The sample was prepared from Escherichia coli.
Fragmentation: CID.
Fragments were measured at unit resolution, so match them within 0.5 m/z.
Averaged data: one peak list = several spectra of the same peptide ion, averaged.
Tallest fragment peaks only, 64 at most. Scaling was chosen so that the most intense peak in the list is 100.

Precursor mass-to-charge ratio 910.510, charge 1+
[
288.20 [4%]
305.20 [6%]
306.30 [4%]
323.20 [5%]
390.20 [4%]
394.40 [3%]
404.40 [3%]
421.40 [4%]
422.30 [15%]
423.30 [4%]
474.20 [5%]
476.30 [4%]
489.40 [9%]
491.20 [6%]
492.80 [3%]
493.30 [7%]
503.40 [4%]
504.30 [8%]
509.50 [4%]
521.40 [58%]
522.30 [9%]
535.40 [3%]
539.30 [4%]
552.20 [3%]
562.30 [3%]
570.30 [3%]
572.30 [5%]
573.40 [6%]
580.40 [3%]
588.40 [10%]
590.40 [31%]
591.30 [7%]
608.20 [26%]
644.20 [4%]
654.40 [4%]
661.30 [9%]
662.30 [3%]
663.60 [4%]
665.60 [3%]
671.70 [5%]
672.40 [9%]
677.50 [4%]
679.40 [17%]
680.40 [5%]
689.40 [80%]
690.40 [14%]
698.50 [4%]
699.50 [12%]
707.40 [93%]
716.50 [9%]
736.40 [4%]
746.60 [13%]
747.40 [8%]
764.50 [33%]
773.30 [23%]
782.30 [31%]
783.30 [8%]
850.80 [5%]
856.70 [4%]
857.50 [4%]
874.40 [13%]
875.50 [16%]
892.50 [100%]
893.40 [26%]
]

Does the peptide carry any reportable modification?
The answer is no.

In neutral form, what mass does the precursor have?
909.503 Da, where the mass equals 1 times (m/z − 1.00728).

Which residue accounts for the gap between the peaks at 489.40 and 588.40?
gap=99.00; residue=valine (V); residue mass=99.07

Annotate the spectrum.
892.50 is p-H2O, 707.40 is b7, 689.40 is b7-H2O, 521.40 is b5, 764.50 is b8, 590.40 is b6-H2O, 679.40 is a7, 422.30 is b4, 690.40 is b7-H2O iso1, 746.60 is b8-H2O, 699.50 is y7-NH3, 588.40 is y6, 716.50 is y7, 489.40 is y5, 522.30 is b5 iso1, 591.30 is b6-H2O iso1, 423.30 is b4 iso1

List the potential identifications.
HGQVVSVGK - 99%